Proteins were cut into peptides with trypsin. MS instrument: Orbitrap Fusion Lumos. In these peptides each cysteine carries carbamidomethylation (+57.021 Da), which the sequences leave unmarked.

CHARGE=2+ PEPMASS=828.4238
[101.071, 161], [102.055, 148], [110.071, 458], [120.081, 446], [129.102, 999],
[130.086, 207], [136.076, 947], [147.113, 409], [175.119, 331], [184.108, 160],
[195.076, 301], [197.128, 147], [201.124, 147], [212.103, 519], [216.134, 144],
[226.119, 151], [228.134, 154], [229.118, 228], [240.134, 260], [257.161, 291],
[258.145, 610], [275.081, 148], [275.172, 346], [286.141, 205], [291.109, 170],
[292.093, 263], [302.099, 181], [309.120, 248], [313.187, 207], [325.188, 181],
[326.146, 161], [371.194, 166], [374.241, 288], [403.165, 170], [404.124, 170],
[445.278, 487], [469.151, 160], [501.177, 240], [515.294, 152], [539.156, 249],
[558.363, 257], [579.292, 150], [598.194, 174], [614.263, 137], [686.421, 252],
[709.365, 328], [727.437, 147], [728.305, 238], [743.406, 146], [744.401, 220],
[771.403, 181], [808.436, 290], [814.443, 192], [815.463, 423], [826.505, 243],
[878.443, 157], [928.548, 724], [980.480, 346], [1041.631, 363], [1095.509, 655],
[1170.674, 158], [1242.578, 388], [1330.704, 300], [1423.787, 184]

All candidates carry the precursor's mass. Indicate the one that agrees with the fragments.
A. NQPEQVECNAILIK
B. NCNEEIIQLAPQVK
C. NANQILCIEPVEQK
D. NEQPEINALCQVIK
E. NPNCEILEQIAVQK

E, namely NPNCEILEQIAVQK. Matched b and y fragment ions: 2 for A, 4 for B, 3 for C, 2 for D and 15 for E.

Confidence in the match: 99%
Assigned peaks:
101.071 → Q immonium
102.055 → E immonium
129.102 → y(1)-H2O
130.086 → y(1)-NH3
147.113 → y(1)
184.108 → a(2)
195.076 → b(2)-NH3
212.103 → b(2)
257.161 → y(2)-H2O
258.145 → y(2)-NH3
275.172 → y(2)
309.120 → b(3)-NH3
313.187 → int. QIA
326.146 → b(3)
371.194 → int. LEQ
374.241 → y(3)
403.165 → int. CEI
404.124 → int. NCE
445.278 → y(4)
469.151 → b(4)-NH3
501.177 → int. PNCE
558.363 → y(5)
598.194 → b(5)-NH3
614.263 → int. PNCEI
686.421 → y(6)
728.305 → b(6)
771.403 → y(13)++
815.463 → y(7)
928.548 → y(8)
1041.631 → y(9)
1170.674 → y(10)
1330.704 → y(11)
Probably mixed in: VGTIKDIVYNYEDPSKPINVSVAIDKEM(+15.99)R/4 at m/z 828.18, with y(1) 175.119, y(4) 579.292, b(7) 727.437, b(8) 826.505, y(7) 878.443